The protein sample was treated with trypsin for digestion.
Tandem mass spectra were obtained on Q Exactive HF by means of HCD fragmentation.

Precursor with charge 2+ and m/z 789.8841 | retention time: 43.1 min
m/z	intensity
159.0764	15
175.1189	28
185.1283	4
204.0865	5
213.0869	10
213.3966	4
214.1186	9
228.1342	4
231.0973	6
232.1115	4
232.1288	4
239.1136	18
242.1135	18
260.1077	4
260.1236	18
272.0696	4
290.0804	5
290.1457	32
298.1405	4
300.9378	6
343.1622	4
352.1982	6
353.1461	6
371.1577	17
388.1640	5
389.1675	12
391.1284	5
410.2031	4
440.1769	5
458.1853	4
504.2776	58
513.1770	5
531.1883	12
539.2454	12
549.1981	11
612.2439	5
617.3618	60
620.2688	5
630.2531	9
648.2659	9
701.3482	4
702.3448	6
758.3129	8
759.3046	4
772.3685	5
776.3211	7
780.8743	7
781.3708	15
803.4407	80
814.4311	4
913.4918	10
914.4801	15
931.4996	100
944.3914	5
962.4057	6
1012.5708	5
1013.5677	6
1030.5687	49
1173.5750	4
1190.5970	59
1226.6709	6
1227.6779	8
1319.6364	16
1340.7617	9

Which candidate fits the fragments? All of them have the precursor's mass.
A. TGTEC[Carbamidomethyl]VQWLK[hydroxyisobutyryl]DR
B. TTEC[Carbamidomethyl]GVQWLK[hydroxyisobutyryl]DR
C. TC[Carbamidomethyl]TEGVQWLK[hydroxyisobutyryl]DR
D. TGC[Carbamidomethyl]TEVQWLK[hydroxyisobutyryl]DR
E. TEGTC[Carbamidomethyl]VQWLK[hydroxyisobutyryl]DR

A = TGTEC[Carbamidomethyl]VQWLK[hydroxyisobutyryl]DR. b and y ions with a match: 16 for A, 11 for B, 11 for C, 12 for D and 14 for E.

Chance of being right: 0.90
Peak identities: 175.12 -> y1, 290.15 -> y2, 504.28 -> y3, 617.36 -> y4, 803.44 -> y5, 931.50 -> y6, 1030.57 -> y7, 1190.60 -> y8, 1319.64 -> y9, 159.08 -> b2, 260.12 -> b3, 389.17 -> b4, 549.20 -> b5, 648.27 -> b6, 776.32 -> b7, 962.41 -> b8, 913.49 -> y6-H2O, 914.48 -> y6-NH3, 1173.58 -> y8-NH3, 242.11 -> b3-H2O, 371.16 -> b4-H2O, 531.19 -> b5-H2O, 630.25 -> b6-H2O, 758.31 -> b7-H2O, 759.30 -> b7-NH3, 944.39 -> b8-H2O, 232.13 -> a3, 620.27 -> a6, 780.87 -> prec-H2O 2+, 781.37 -> prec-NH3 2+, 213.09 -> int TE-H2O, 228.13 -> int VQ, 231.10 -> int TE, 232.11 -> int C[Carbamidomethyl]V-CO, 260.11 -> int C[Carbamidomethyl]V, 272.07 -> int EC[Carbamidomethyl]-H2O, 290.08 -> int EC[Carbamidomethyl], 388.16 -> int C[Carbamidomethyl]VQ, 391.13 -> int TEC[Carbamidomethyl]